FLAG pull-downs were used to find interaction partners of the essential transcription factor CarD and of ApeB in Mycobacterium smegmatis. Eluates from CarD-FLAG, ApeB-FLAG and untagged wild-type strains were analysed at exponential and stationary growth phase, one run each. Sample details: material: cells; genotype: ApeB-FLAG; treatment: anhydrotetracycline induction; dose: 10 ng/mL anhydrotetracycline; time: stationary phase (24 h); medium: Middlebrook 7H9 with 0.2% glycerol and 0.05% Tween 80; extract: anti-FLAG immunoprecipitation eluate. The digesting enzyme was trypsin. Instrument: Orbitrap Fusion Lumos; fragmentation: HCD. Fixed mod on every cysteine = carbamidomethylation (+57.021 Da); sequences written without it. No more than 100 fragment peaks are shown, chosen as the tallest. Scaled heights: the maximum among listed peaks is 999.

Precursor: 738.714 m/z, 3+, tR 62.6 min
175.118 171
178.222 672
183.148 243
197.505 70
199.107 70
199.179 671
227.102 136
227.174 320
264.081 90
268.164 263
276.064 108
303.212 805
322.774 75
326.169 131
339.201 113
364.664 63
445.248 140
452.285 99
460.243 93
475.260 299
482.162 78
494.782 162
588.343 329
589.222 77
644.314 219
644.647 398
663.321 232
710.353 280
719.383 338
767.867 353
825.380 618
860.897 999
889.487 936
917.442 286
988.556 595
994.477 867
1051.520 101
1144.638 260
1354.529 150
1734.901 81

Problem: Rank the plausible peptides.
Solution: LLGPLADDCDGVVGLMLGDKR, probability 99%

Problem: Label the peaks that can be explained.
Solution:
175.12: y1
199.18: a2
227.17: b2
268.16: internal LGP
276.06: internal DC
303.21: y2
339.20: internal GPLA
445.25: y8^2
475.26: y4
494.78: y9^2
588.34: y5
644.31: y18^3
644.65: y18^3+i
663.32: y19^3
710.35: y13^2
719.38: y6
767.87: y14^2
825.38: y15^2
860.90: y16^2
889.49: y8
917.44: y17^2
988.56: y9
994.48: y19^2
1144.64: y11